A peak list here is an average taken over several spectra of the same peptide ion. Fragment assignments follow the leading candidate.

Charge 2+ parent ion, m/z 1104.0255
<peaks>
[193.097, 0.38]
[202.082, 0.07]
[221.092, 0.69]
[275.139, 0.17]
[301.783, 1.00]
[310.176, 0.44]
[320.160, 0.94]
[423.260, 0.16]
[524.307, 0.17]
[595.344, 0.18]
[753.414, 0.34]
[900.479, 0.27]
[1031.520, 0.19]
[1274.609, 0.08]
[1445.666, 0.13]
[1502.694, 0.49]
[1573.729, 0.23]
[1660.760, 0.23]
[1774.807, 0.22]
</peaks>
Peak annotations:
* 193.097 = a2
* 202.082 = internal NS
* 221.092 = b2
* 310.176 = y2
* 320.160 = b3
* 423.260 = y3
* 524.307 = y4
* 595.344 = y5
* 753.414 = y7
* 900.479 = y8
* 1031.520 = y9
* 1274.609 = y11
* 1445.666 = y13
* 1502.694 = y14
* 1573.729 = y15
* 1660.760 = y16
* 1774.807 = y17
Rank 1: GYVINSAGGNDQMFGTATIYK - very strong
Modifications: none | Chemical formula: C97H147N25O32S | Matched intensity: 82% | Order not shown by the fragments: G1-Y2, G9-N10, D11-Q12, G15-T16, Y20-K21

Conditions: Sample origin: Escherichia coli. Fragmentation used: HCD.